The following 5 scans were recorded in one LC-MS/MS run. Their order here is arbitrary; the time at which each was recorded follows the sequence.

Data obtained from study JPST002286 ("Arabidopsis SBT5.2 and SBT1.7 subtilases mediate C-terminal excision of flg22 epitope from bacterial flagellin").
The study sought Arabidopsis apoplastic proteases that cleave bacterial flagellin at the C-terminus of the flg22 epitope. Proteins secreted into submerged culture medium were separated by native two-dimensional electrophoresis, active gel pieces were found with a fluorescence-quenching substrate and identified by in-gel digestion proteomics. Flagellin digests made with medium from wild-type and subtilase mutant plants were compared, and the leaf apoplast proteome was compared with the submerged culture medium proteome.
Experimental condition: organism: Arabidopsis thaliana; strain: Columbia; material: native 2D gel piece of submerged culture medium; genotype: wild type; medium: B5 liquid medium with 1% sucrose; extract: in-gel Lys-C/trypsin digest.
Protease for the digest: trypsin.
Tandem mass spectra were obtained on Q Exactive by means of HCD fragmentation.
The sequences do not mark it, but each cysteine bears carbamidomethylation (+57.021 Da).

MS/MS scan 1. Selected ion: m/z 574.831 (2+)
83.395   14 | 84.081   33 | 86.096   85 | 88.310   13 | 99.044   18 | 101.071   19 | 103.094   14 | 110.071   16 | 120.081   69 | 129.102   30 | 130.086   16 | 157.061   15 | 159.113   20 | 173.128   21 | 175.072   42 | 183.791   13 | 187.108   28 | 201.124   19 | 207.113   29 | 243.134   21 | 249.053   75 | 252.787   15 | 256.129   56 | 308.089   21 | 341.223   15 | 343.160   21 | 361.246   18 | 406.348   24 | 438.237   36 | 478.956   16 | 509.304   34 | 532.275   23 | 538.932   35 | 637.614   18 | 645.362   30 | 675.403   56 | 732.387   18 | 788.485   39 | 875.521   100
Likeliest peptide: SSVSLVSQTLK
Match confidence: 99%
Peak identities:
84.081 immonium K-NH3
86.096 immonium L/I
101.071 immonium Q
129.102 y1-H2O
130.086 y1-NH3
157.061 b2-H2O
175.072 b2
256.129 b3-H2O
343.160 b4-H2O
361.246 y3
675.403 y6
788.485 y7
875.521 y8
Eluted at 18.8 min

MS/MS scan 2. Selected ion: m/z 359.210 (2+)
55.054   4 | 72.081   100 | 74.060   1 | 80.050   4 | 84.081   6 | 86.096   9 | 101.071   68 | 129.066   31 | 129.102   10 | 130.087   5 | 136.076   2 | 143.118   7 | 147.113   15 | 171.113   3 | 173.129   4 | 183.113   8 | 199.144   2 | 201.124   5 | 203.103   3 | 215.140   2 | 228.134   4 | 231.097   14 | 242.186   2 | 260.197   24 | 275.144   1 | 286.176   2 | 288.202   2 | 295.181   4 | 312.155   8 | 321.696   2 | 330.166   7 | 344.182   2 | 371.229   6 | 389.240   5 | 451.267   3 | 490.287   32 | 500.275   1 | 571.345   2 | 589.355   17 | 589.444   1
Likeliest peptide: GAVTEIK
Match confidence: 99%
Peak identities:
72.081 immonium V
74.060 immonium T
84.081 immonium K-NH3
86.096 immonium L/I
101.071 a2
129.066 b2
129.102 y1-H2O
130.087 y1-NH3
143.118 internal-AV-CO
147.113 y1
171.113 internal-AV
173.129 internal-VT-CO
183.113 internal-VT-H2O
201.124 internal-VT
203.103 internal-TE-CO
228.134 b3
231.097 internal-TE
242.186 y2-H2O
260.197 y2
286.176 y5-H2O++
295.181 y5++
312.155 internal-VTE-H2O
321.696 y6-H2O++
330.166 internal-VTE
344.182 internal-TEI
371.229 y3-H2O
389.240 y3
490.287 y4
571.345 y5-H2O
589.355 y5
Eluted at 10.0 min

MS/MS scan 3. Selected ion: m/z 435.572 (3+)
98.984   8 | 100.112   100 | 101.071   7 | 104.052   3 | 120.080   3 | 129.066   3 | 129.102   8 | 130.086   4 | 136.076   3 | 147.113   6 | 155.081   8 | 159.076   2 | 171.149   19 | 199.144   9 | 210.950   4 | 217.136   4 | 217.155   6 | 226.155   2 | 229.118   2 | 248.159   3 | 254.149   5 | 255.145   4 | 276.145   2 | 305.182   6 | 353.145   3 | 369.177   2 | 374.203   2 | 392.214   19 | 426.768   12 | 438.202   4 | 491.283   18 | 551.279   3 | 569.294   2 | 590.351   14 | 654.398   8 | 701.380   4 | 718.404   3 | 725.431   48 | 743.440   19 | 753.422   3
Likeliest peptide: VVEGTTQVVSGTK
Match confidence: 99%
Peak identities:
101.071 immonium Q
129.102 y1-H2O
130.086 y1-NH3
147.113 y1
171.149 a2
199.144 b2
248.159 y2
305.182 y3
374.203 y4-H2O
392.214 y4
491.283 y5
569.294 b6-H2O
590.351 y6
701.380 y7-NH3
718.404 y7
Eluted at 12.1 min

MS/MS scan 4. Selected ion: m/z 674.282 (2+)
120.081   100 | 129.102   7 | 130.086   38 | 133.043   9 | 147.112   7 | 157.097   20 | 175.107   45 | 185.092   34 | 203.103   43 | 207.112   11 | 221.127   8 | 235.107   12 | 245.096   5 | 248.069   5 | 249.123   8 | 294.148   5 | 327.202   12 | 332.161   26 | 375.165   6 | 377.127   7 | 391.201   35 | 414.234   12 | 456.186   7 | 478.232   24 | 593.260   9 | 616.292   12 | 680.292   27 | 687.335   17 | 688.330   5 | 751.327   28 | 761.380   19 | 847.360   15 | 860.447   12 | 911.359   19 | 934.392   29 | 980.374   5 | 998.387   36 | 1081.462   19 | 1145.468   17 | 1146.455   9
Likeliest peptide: TTFSCASDSPM[Oxidation]K
Match confidence: 99%
Peak identities:
120.081 immonium F
129.102 y1-H2O
130.086 y1-NH3
133.043 immonium C(cam)
147.112 y1
175.107 a2
185.092 b2-H2O
203.103 b2
207.112 internal-FS-CO
221.127 internal-TF-CO
235.107 internal-FS
245.096 internal-PM[Oxidation]
248.069 internal-SC
249.123 internal-TF
294.148 y2
327.202 y3-CH4SO
332.161 b3-H2O
391.201 y3
414.234 y4-CH4SO
456.186 y8++
478.232 y4
593.260 y5
616.292 y6-CH4SO
680.292 y6
687.335 y7-CH4SO
751.327 y7
847.360 y8-CH4SO
911.359 y8
934.392 y9-CH4SO
980.374 y9-H2O
998.387 y9
1081.462 y10-CH4SO
1145.468 y10
Eluted at 11.5 min

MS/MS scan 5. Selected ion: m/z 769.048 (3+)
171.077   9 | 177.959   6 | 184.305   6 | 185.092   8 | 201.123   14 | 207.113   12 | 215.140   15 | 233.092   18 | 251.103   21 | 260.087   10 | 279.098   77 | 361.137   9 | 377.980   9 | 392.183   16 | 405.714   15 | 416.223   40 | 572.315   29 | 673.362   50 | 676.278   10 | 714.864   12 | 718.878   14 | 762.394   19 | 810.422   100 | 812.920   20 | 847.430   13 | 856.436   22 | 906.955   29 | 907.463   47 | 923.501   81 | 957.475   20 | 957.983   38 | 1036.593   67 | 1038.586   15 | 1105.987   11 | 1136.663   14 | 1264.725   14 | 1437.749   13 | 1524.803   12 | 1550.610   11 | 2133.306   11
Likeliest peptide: YDLTTSTSGDEVILHTGVGPSR
Match confidence: 99%
Peak identities:
185.092 internal-PS
215.140 internal-LT
251.103 a2
260.087 internal-SGD
279.098 b2
361.137 internal-TSGD
392.183 b3
405.714 y8++
416.223 y4
572.315 y6
673.362 y7
718.878 y14++
762.394 y15++
810.422 y8
812.920 y16++
847.430 y17-H2O++
856.436 y17++
906.955 y18++
907.463 y18++ isotope
923.501 y9
957.475 y19++
957.983 y19++ isotope
1036.593 y10
Eluted at 23.7 min